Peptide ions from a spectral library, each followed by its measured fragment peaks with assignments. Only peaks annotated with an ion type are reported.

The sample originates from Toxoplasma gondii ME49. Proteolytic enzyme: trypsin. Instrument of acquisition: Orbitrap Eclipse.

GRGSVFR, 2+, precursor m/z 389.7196
72.080 25 imm V
112.086 18 imm R-NH3
120.080 60 imm F
158.092 29 y1-NH3
175.118 83 y1
197.103 35 b2-NH3
214.130 6 b2
305.160 20 y2-NH3
322.187 12 y2
352.695 35 y6-NH3++
358.183 13 b4
361.212 6 y6++
381.209 5 p-NH3++
421.256 7 y3
429.256 42 a5
457.251 53 b5
508.287 12 y4
565.308 100 y5
576.324 44 a6
604.320 25 b6
Conf.: 99%

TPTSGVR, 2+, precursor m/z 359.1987
70.065 90 imm P
72.081 9 imm V
74.060 19 a1
158.092 10 y1-NH3
171.113 29 a2
175.119 26 y1
181.097 5 b2-H2O
199.108 16 b2
308.675 33 y6++
331.209 15 y3
418.242 61 y4
501.278 9 y5-H2O
519.289 100 y5
616.341 19 y6
Conf.: 99%

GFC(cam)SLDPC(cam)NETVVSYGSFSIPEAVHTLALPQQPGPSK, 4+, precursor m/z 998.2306
120.081 27 imm F
133.043 15 imm C(cam)
136.075 31 imm Y
365.127 26 b3
476.183 26 C(cam)SLD internal
485.274 87 y5
501.177 21 PC(cam)NE internal
602.226 12 PC(cam)NET internal
680.273 42 b6
838.444 100 y8
876.481 17 y17-H2O++
885.483 75 y17++
933.516 11 y9-H2O
942.023 15 y18++
985.538 36 y19++
1022.569 31 y10
1102.597 26 y21++
1131.102 36 y22++
1131.603 76 y22++ isotope
1135.650 13 y11
1236.696 31 y12
1256.150 18 y24++
1256.642 44 y24++ isotope
1373.759 33 y13
1380.559 18 b12
1548.649 17 b14-H2O
1566.676 12 b14
1769.960 31 y17
Conf.: 99%

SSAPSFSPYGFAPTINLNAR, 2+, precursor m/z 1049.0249
120.080 12 imm F
136.075 12 imm Y
175.119 9 y1
228.098 10 b3-H2O
314.150 18 PSF-H2O internal
318.145 6 PYG internal
332.161 9 PSF internal
343.164 5 b4
412.182 8 b5-H2O
419.193 17 PSFS internal
465.214 8 PYGF internal
536.250 8 PYGFA internal
587.325 15 y5
646.284 8 b7-H2O
700.415 8 y6
898.509 76 y8
917.967 12 y17-NH3++
969.547 47 y9
1116.619 21 y10
1173.634 34 y11
1174.642 39 y11 isotope
1433.750 100 y13
1503.769 7 y14-NH3
1520.782 26 y14
Conf.: 99%